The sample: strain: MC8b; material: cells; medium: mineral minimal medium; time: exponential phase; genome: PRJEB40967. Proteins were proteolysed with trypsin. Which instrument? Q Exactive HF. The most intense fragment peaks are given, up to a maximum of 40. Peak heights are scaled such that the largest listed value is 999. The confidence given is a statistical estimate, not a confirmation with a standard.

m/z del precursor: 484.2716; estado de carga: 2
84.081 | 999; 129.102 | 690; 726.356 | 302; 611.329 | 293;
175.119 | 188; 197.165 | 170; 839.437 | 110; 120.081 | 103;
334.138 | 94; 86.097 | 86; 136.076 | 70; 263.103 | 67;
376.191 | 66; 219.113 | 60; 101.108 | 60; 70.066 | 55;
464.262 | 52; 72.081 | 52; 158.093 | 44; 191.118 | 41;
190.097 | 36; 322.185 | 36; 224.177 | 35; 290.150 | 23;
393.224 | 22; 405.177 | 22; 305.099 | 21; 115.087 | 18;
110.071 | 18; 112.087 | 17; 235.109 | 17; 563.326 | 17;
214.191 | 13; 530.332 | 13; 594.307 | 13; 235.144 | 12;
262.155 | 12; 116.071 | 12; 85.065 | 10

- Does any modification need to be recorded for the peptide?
  No.

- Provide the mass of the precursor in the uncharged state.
  Result 966.529 Da; calc: (m/z − 1.00728) × 2.

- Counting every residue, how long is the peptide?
  Peptide length = 8 residues.

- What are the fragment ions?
  y1 +R at 175.119, y2 +F at 322.185, y3 +A at 393.224, y4 +A at 464.262, y5 +F at 611.329, y6 +D at 726.356, y7 +I at 839.437, y1-NH3 at 158.093, y5-NH3 at 594.307, b2-H2O at 224.177, a1 at 101.108, a2 at 214.191, internal FAA at 290.150, internal DFA at 334.138, internal DFAA at 405.177, imm K-NH3 at 84.081, imm L/I at 86.097, imm R-NH3 at 112.087, imm F at 120.081

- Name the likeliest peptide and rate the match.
  KIDFAAFR (confidence 0.99)

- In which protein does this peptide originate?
  Serine hydroxymethyltransferase (glyA, A0A1I7NFB8, Hyphomicrobium facile), residues 192 to 199 (not unique: other genes encoding it, 1).

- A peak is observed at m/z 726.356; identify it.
  The signal at m/z 726.356 is annotated y6: the last 6 residues (DFAAFR), charge 1+.

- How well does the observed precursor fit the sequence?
  The mass error is -0.1 ppm, as the calculated m/z is 484.2716.

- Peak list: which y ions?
  y1, y2, y3, y4, y5, y6 and y7.